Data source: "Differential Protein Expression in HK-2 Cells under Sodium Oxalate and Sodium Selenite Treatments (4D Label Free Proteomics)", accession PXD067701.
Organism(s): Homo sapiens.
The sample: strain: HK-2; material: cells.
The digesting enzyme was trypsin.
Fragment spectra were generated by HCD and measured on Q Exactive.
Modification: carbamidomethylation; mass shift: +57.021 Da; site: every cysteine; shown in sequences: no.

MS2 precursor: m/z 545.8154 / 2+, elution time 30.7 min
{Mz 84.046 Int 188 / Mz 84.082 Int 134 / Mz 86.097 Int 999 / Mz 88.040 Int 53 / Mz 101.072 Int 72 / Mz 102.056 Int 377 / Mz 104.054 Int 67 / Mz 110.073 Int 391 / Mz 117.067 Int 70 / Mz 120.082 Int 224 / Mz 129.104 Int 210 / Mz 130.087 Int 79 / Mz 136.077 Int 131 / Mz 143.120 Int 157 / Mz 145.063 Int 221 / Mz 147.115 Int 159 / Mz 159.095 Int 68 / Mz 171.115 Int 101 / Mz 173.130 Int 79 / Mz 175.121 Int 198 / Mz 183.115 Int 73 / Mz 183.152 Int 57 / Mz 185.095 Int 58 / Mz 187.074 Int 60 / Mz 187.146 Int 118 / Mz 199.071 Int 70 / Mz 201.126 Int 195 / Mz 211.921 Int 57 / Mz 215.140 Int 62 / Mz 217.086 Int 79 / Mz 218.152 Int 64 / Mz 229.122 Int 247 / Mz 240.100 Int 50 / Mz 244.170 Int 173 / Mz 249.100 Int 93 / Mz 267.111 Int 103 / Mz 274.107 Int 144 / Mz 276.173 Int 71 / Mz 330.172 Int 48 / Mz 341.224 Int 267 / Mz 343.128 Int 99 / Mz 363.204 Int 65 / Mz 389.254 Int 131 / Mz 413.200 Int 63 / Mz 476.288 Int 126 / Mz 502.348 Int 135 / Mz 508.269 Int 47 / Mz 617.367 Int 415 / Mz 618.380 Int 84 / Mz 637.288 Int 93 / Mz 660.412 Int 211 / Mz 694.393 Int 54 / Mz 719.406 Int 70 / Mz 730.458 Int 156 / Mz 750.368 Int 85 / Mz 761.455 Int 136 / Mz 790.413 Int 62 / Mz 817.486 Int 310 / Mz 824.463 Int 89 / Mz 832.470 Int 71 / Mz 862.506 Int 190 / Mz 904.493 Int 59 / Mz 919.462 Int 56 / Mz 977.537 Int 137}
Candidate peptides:
1) IDTTLAITSR 99%
PTMs: none
Formula: C46H83N13O17
Precursor error: +12.1 ppm
Share of listed intensity explained: 29%
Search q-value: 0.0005
From protein: Mitochondrial import inner membrane translocase subunit Tim8 B (TIMM8B, Q9Y5J9)
Location: 64-73
Neutral mass: 1089.616 Da
Termini: one end was not made by the enzyme
Order taken from the database: L5-A6, T8-S9
Annotation: y(1) = 175.121 | y(3) = 363.204 | y(4) = 476.288 | y(6) = 660.412 | y(7) = 761.455 | y(8) = 862.506 | y(9) = 977.537 | b(2) = 229.122 | b(3) = 330.172 | a(2) = 201.126 | imm(L/I) = 86.097 | imm(D) = 88.040